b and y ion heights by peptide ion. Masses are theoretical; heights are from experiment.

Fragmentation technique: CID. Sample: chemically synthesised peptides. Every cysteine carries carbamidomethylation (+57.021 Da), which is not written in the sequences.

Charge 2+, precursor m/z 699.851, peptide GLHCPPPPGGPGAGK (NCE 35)
	931.500;999 y11+
	468.202;383 b4+
	614.798;189 y13++
	1091.530;121 y12+
	308.172;108 b3+
	834.447;87 y10+
	737.394;60 y9+
	546.269;47 y12++
	565.255;43 b5+
	640.341;24 y8+
	429.246;23 y5+
	970.456;22 b10+
	913.435;19 b9+
	598.287;18 b13++
	662.308;16 b6+
	417.727;15 y10++
	626.798;15 b14++
	543.289;14 y7+
	1195.568;13 b13+
	671.340;12 y14++
	534.258;10 b11++
	759.361;10 b7+
	486.267;10 y6+
	466.253;9 y11++
	272.148;7 y7++
	1252.589;7 b14+
	457.221;6 b9++
	485.732;5 b10++
	369.201;4 y9++
	856.413;4 b8+
	1124.531;4 b12+
	380.184;3 b7++
	204.134;2 y2+
	332.193;1 y4+
	1228.589;1 y13+
	1067.509;1 b11+
	275.171;1 y3+

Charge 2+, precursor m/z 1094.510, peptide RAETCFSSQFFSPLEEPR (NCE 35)
	1916.848;999 b16+
	827.426;745 y7+
	1067.458;608 b9+
	894.406;605 b15++
	740.394;409 y6+
	1448.626;400 b12+
	765.335;398 b6+
	1121.563;381 y9+
	974.494;341 y8+
	1016.459;310 y17++
	1007.454;306 b17++
	530.257;279 y4+
	939.399;269 b8+
	1361.594;264 b11+
	1831.832;257 y15+
	1787.806;242 b15+
	1336.653;225 y11+
	681.301;224 b11++
	1214.526;220 b10+
	852.367;192 b7+
	1423.685;191 y12+
	534.232;133 b9++
	1570.754;129 y13+
	618.266;128 b5+
	1249.621;115 y10+
	458.236;115 b4+
	561.285;113 y9++
	865.896;112 y14++
	958.928;112 b16++
	643.341;111 y5+
	625.314;105 y10++
	357.188;104 b3+
	1730.784;89 y14+
	1658.763;85 b14+
	773.343;82 b13++
	401.214;78 y3+
	712.346;50 y12++
	1545.679;48 b13+
	607.767;17 b10++

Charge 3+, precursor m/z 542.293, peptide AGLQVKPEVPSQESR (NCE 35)
	352.172;999 y6++
	922.536;568 b9+
	703.337;479 y6+
	628.336;246 y11++
	469.277;201 b5+
	461.771;189 b9++
	692.365;171 y12++
	578.801;149 y10++
	514.754;98 y9++
	606.284;92 y5+
	823.467;64 b8+
	519.252;63 y4+
	510.298;56 b10++
	242.150;56 b3+
	370.208;55 b4+
	401.706;52 y7++
	262.151;37 y2+
	391.194;29 y3+
	597.372;21 b6+
	777.418;20 y14++
	682.364;17 b13++
	617.843;14 b12++
	748.907;11 y13++
	412.237;9 b8++
	553.814;7 b11++
	1028.501;7 y9+
	694.425;6 b7+
	802.405;6 y7+
	299.190;6 b6++
	260.130;3 y4++
	175.119;3 y1+
	725.880;3 b14++
	466.228;2 y8++
	1106.620;1 b11+
	931.448;1 y8+
	303.646;1 y5++

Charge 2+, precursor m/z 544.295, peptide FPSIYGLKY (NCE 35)
	470.761;999 y8++
	843.461;628 y7+
	643.345;503 y5+
	778.413;342 b7+
	906.508;273 b8+
	245.128;253 b2+
	480.282;162 y4+
	940.514;138 y8+
	310.176;135 y2+
	182.081;114 y1+
	756.429;105 y6+
	445.245;92 b4+
	453.758;91 b8++
	608.308;73 b5+
	332.160;61 b3+
	422.234;27 y7++
	423.260;25 y3+
	665.329;19 b6+
	322.176;17 y5++

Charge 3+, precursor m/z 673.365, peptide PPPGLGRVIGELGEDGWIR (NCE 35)
	531.304;999 y4+
	744.396;906 b15++
	832.395;805 y7+
	863.965;772 y16++
	646.331;393 y5+
	778.913;376 y14++
	593.851;327 b12++
	835.455;279 y15++
	945.479;266 y8+
	537.309;203 b11++
	537.764;203 y9++
	775.373;185 y6+
	473.243;155 y8++
	622.817;129 y11++
	1131.543;104 y10+
	444.277;93 b9++
	887.546;89 b9+
	750.402;70 y13++
	774.462;62 b8+
	474.282;61 y3+
	288.203;56 y2+
	686.883;54 b14++
	462.271;46 b5+
	195.113;46 b2+
	944.568;44 b10+
	1074.521;43 y9+
	472.787;32 b10++
	387.735;31 b8++
	388.190;31 y6++
	1073.610;23 b11+
	1343.695;20 y12+
	566.275;20 y10++
	1244.627;19 y11+
	349.187;18 b4+
	772.907;18 b16++
	416.701;16 y7++
	1186.694;14 b12+
	266.156;10 y4++
	338.200;7 b7++
	292.166;3 b3+
	1372.758;2 b14+

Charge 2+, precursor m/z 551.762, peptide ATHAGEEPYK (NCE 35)
	465.719;999 y8++
	722.336;255 y6+
	793.348;234 b8+
	793.373;234 y7+
	516.243;177 y9++
	536.271;119 y4+
	407.229;110 y3+
	381.188;104 b4+
	696.295;86 b7+
	310.151;80 b3+
	310.176;80 y2+
	956.411;57 b9+
	930.432;56 y8+
	478.709;41 b9++
	567.252;34 b6+
	665.314;34 y5+
	438.210;26 b5+
	333.161;24 y5++
	173.092;13 b2+
	284.130;6 b6++
	1031.479;2 y9+

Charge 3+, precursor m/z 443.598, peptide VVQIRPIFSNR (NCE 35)
	565.825;999 y9++
	501.796;104 y8++
	199.144;71 b2+
	615.359;53 y10++
	327.203;33 b3+
	367.203;18 y6++
	298.698;12 b5++
	523.262;10 y4+
	733.399;9 y6+
	376.194;9 y3+
	596.388;6 b5+
	403.766;6 b7++
	175.119;4 y1+
	477.300;4 b8++
	289.162;3 y2+
	520.816;3 b9++
	262.135;2 y4++
	347.224;2 b6++
	636.346;2 y5+
	188.601;1 y3++
	806.525;1 b7+
	693.441;1 b6+
	1002.584;1 y8+
	145.085;1 y2++

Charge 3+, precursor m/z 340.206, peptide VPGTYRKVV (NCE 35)
	460.272;999 y8++
	411.745;111 y7++
	451.266;43 b8++
	197.128;15 b2+
	401.732;15 b7++
	118.086;3 y1+
	173.128;2 y3++
	383.235;2 y6++
	217.155;2 y2+
	501.351;1 y4+
	251.179;1 y4++
	345.250;1 y3+
	254.150;1 b3+
	664.414;1 y5+
	355.198;1 b4+
	765.462;1 y6+
	822.483;1 y7+
	518.261;1 b5+
	337.685;1 b6++

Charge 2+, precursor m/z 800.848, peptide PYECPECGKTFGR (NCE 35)
	1051.499;999 y9+
	670.790;316 y11++
	1211.530;307 y10+
	752.321;239 y12++
	606.268;178 y10++
	550.197;169 b4+
	825.404;168 y7+
	480.257;162 y4+
	390.166;132 b3+
	1340.572;131 y11+
	665.373;127 y6+
	526.253;100 y9++
	261.123;86 b2+
	1121.439;85 b9+
	379.209;81 y3+
	776.292;79 b6+
	608.352;71 y5+
	954.446;58 y8+
	713.792;40 b12++
	647.249;39 b5+
	1222.487;31 b10+
	936.323;29 b7+
	685.281;23 b11++
	477.727;16 y8++
	993.344;14 b8+
	1369.555;13 b11+
	1503.635;13 y12+
	1426.577;11 b12+
	232.140;10 y2+
	561.223;5 b9++
	333.190;3 y6++

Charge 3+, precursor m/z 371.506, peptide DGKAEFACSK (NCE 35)
	499.242;999 y9++
	360.172;593 b7++
	465.213;489 y4+
	394.175;430 y3+
	306.644;280 y5++
	483.703;234 b9++
	501.230;233 b5+
	233.110;145 y4++
	324.653;144 b6++
	612.281;133 y5+
	470.731;127 y8++
	251.119;93 b5++
	648.299;85 b6+
	147.113;81 y1+
	440.187;73 b8++
	234.145;60 y2+
	301.151;42 b3+
	197.591;34 y3++
	173.056;27 b2+
	719.336;12 b7+
	151.079;5 b3++
	372.188;4 b4+
	371.165;2 y6++
	741.324;1 y6+

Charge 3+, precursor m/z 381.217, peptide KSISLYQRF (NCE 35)
	450.246;999 y3+
	529.334;866 b5+
	307.158;598 y4++
	613.309;381 y4+
	346.703;377 b6++
	488.782;194 b8++
	416.250;193 b4+
	166.086;132 y1+
	363.700;111 y5++
	322.187;110 y2+
	225.627;81 y3++
	410.732;72 b7++
	692.398;48 b6+
	407.216;43 y6++
	208.629;34 b4++
	507.274;29 y8++
	265.171;28 b5++
	329.218;22 b3+
	216.134;13 b2+
	726.393;5 y5+
	813.425;1 y6+